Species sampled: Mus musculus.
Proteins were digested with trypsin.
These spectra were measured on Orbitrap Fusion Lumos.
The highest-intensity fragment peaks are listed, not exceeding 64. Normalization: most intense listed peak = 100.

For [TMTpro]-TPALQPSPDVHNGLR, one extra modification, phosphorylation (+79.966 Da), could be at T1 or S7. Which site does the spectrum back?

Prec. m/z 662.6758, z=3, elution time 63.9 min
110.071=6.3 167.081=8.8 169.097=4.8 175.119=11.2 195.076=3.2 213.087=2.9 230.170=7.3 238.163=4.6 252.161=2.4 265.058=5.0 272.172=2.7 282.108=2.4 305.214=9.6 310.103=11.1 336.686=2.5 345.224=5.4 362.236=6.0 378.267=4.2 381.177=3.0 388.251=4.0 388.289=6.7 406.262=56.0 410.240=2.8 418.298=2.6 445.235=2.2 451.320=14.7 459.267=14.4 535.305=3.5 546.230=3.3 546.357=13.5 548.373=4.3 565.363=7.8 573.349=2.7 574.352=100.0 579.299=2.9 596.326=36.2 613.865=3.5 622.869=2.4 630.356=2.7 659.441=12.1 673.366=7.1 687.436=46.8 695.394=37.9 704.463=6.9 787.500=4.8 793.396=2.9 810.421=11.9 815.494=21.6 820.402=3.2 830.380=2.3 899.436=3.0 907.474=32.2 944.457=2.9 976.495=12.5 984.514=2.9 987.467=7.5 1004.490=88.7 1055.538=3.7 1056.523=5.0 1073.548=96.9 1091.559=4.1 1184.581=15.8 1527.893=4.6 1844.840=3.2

Assigned site S7: [TMTpro]-TPALQPS[Phospho]PDVHNGLR. b1 at 406.262, b3 at 574.352 and b4 at 687.436 can be matched with the modification on S7, but not with it on T1.

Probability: 99%
Peak labels:
m/z 175.119: y1
m/z 345.224: y3
m/z 459.267: y4
m/z 596.326: y5
m/z 695.394: y6
m/z 810.421: y7
m/z 907.474: y8
m/z 406.262: b1
m/z 574.352: b3
m/z 687.436: b4
m/z 815.494: b5
m/z 579.299: y5-NH3
m/z 793.396: y7-NH3
m/z 445.235: y8-H2O^2+
m/z 976.495: y9-H3PO4
m/z 1073.548: y10-H3PO4
m/z 378.267: a1
m/z 546.357: a3
m/z 659.441: a4
m/z 787.500: a5
m/z 169.097: int. PA
m/z 213.087: int. PD
m/z 265.058: int. PS[Phospho]
m/z 410.240: int. PALQ
m/z 110.071: immonium H
m/z 305.214: whole tag